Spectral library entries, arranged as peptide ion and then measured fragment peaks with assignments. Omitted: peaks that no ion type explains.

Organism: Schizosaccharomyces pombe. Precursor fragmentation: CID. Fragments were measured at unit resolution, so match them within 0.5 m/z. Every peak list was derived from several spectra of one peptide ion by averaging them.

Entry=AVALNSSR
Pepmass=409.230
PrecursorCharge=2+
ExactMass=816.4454
# M/Z	Rel. Int.	Annotation
143.1	0.110	a2
171.2	0.168	b2
175.2	0.051	y1
242.1	0.086	b3
324.2	0.106	y6 2+
349.3	0.070	y3
355.2	0.096	b4
400.1	0.570	precursor-H2O 2+
463.2	0.277	y4
469.2	0.030	b5
576.3	0.183	y5
647.4	1.000	y6
END
Estimated probability: 0.99

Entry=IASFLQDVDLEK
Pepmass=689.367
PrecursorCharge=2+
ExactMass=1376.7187
# M/Z	Rel. Int.	Annotation
389.3	0.083	y3
401.2	0.066	b4-H2O
419.3	0.088	b4
480.3	0.070	y8 2+
504.4	0.332	y4
514.4	0.092	b5-H2O
532.3	0.117	b5
597.4	0.245	y10 2+
603.5	0.149	y5
642.5	0.071	b6-H2O
660.5	0.138	b6
680.5	1.000	precursor-H2O 2+
718.3	0.412	y6
719.4	0.088	y6 isotope
775.3	0.081	b7
846.4	0.583	y7
847.3	0.149	y7 isotope
959.4	0.425	y8
960.4	0.102	y8 isotope
989.3	0.071	b9
1106.5	0.168	y9
1107.5	0.065	y9 isotope
1193.6	0.413	y10
1194.6	0.104	y10 isotope
1213.6	0.061	b11-H2O
1231.5	0.100	b11
END
Estimated probability: 0.99